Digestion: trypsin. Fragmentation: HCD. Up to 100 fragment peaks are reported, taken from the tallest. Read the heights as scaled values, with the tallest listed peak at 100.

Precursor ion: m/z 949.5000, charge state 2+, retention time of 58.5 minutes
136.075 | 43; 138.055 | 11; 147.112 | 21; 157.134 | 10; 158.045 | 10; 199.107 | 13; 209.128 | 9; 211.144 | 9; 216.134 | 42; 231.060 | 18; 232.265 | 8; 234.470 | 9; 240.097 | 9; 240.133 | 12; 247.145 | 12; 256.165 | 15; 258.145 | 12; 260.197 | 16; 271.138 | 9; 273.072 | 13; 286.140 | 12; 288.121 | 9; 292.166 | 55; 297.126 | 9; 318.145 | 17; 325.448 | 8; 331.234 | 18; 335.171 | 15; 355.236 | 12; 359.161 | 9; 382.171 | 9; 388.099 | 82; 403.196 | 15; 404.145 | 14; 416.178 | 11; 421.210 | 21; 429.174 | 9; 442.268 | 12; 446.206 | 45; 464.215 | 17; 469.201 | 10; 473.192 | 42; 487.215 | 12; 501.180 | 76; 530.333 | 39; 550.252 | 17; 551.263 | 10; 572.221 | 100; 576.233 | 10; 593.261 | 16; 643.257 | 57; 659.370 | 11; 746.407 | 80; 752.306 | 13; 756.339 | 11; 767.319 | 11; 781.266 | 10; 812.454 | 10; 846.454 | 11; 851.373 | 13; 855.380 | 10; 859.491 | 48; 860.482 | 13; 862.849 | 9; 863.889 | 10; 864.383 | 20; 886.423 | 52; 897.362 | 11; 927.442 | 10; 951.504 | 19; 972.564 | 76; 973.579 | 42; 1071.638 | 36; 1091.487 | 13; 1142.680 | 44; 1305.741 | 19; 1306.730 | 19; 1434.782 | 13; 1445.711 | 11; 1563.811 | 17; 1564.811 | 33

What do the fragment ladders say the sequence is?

At charge 2+, a precursor m/z of 949.5000 gives a neutral mass of 1896.985 Da.

y series, read from the C-terminus, beginning at water plus a proton (19.018):
y1 147.112: +128.094 = K
y2 260.197: +113.085 = L/I
y3 331.234: +71.037 = A
y5 530.333: +199.099 = possibly A + Q
y6 659.370: +129.037 = E
y7 746.407: +87.037 = S
y8 859.491: +113.084 = L/I
y9 972.564: +113.073 = L/I
y10 1071.638: +99.074 = V
y11 1142.680: +71.042 = A
y12 1305.741: +163.061 = Y
y13 1434.782: +129.041 = E
y14 1563.811: +129.029 = E
End of the y ladder to MH+: 334.18 = a gap, left open

b series (read from the N-terminus; start 1.007, a proton):
b 335.171: +334.164 = a gap, left open
b 464.215: +129.044 = E
b 593.261: +129.046 = E

Result: [334.164]EEYAVLLSE[199.099]ALK, incomplete where a mass is shown. L stands for leucine or isoleucine, which have the same mass.

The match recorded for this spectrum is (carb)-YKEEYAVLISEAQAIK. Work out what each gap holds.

334.164 = (carb)-YK (calculated 334.164)
199.099 = AQ (calculated 199.096)
Peptide mass: 1896.983 Da (calculated).

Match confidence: 0.99
Fragment annotation: 746.407 y7, 972.564 y9, 859.491 y8, 446.206 b3-H2O, 1142.680 y11, 136.075 imm(Y), 530.333 y5, 1071.638 y10, 147.112 y1, 1305.741 y12, 331.234 y3, 464.215 b3, 1563.811 y14, 318.145 b2-NH3, 550.252 internal-KEEY, 593.261 b4, 260.197 y2, 335.171 b2, 1434.782 y13, 442.268 y4-NH3, 846.454 y15²⁺, 416.178 internal-SEAQ, 659.370 y6, 576.233 b4-NH3, 288.121 internal-SEA, 271.138 internal-AQA